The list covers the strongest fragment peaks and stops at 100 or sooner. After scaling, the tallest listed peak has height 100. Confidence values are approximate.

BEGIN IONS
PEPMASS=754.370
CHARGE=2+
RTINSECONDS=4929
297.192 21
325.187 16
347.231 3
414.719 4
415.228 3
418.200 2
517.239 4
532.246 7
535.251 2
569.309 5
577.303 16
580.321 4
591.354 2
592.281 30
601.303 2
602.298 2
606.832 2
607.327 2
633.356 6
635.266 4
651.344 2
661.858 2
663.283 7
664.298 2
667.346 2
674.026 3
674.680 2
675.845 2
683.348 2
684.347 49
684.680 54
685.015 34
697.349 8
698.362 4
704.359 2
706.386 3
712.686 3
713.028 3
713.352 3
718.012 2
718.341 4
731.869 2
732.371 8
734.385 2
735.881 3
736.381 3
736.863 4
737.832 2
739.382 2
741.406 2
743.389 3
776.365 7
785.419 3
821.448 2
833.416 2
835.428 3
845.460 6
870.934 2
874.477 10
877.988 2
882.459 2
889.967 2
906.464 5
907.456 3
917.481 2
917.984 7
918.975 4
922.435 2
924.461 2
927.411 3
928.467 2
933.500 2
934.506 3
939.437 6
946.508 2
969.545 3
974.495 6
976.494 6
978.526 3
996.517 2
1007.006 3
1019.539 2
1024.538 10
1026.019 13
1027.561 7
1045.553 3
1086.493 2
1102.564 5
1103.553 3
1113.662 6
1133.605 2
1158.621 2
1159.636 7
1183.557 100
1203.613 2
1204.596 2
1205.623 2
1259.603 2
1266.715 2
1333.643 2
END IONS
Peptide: GGPIPFYLMNQDR (99%)
Formula: C68H102N18O19S | Calculated monoisotopic mass: 1506.7289 Da | Observed mass: 1506.725 Da | Cleavage: one end was not made by the enzyme | Order not fixed by the main ion series: P3-I4, Q11-D12
Peak labels: 297.192 is a4; 325.187 is b4; 418.200 is y3; 532.246 is y4; 569.309 is b6; 592.281 is y9^2+; 663.283 is y5; 697.349 is y11^2+; 732.371 is b7; 776.365 is y6; 845.460 is b8; 939.437 is y7; 976.494 is b9; 1086.493 is y8; 1183.557 is y9; 1333.643 is b12

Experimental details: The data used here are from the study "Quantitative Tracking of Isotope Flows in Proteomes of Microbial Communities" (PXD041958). The sample: organism: acid mine drainage microbial community; material: biofilm; time: time point 0; setting: laboratory bioreactor, 40 °C, aerobic. The protein sample was treated with trypsin for digestion. Instrument: LTQ Orbitrap Velos; fragmentation: CID.